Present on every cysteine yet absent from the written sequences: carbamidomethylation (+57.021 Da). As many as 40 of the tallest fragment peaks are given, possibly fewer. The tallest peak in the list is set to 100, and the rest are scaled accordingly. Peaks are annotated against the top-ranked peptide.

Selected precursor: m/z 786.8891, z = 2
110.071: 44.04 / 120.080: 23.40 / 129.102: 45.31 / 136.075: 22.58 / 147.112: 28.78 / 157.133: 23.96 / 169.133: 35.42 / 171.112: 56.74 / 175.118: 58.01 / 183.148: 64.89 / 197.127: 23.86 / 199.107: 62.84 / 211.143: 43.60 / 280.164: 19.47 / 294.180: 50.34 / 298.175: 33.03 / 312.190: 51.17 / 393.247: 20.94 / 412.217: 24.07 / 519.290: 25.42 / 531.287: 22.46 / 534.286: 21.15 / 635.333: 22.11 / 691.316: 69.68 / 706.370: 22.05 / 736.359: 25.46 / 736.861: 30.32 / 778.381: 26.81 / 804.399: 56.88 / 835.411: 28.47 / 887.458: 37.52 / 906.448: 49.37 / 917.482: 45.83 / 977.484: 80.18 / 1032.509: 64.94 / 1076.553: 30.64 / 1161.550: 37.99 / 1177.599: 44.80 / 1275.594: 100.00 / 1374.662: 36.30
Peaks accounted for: 147.11 (y1+) | 294.18 (y2+) | 1374.66 (y13+) | 736.36 (y14++) | 199.11 (b2+) | 312.19 (b3+) | 129.10 (y1-H2O+) | 171.11 (a2+) | 120.08 (F immonium) | 136.08 (Y immonium) | 736.86 (y14++ isotope)
Top candidate: TPIQAGGYGEFSAFK
P(correct): 0.90
PTMs: none; Chemical formula: C73H105N17O22; Intensity explained: 27%; Bond coverage: 5 of 14; Precursor neutral mass: 1571.764 Da; Residues the ladder does not order: Q4-A13

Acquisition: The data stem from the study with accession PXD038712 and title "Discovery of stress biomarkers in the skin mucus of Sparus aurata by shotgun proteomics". In terms of species, the sample is from Sparus aurata. Sample details: material: skin mucus; treatment: hypoxia. The digestion used trypsin. Measurements were performed with Q Exactive as the instrument.